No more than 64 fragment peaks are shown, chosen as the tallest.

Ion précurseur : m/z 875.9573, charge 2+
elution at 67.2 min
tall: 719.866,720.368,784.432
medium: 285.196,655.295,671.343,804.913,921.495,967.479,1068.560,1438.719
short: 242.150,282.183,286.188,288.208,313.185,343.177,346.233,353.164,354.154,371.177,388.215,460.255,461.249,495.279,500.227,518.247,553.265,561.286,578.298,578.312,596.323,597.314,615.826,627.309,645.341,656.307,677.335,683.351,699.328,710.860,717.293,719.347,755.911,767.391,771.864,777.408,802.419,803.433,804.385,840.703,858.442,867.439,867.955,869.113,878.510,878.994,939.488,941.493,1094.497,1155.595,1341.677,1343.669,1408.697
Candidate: AAGIPWSFHPQVDIGR
Reliability: 99%
Calculated monoisotopic mass: 1749.8951 Da
Precursor error: +2.8 ppm
Neutral mass: 1749.900 Da
Peaks accounted for:
720.368,y12^2 13C
719.866,y12^2
784.432,y7
967.479,b9
921.495,y8
804.913,y14^2
1438.719,y12
655.295,int. PWSFH
1068.560,y9
671.343,y11^2
313.185,b4
596.323,b6
1155.595,y10
578.298,y10^2
683.351,b7
710.860,y12-H2O^2
867.439,prec-NH3^2
578.312,b6-H2O
242.150,int. AGI
939.488,a9
461.249,y8^2
767.391,y7-NH3
460.255,y4
1341.677,y11

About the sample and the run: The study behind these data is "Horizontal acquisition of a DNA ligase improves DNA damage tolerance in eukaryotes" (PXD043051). The sample material stems from Adineta vaga. The peptides come from proteins digested with trypsin. The instrument was timsTOF Pro.